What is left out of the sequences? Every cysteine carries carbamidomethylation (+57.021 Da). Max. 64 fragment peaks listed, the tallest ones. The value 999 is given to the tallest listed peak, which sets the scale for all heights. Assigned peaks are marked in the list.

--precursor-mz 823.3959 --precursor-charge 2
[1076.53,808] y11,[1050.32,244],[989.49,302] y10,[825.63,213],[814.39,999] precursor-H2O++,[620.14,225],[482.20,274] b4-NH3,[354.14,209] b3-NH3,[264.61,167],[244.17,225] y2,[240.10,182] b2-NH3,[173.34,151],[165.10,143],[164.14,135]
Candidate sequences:
#1 QQNQASGSQTATAEPK: low

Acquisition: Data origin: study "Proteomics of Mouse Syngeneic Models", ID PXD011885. Sampled organism(s): Mus musculus. Experimental condition: strain: RENCA; tumor type: renal cancer; extract: membrane-enriched fraction. The protease here was trypsin. Precursors were fragmented using HCD; instrument: Q Exactive.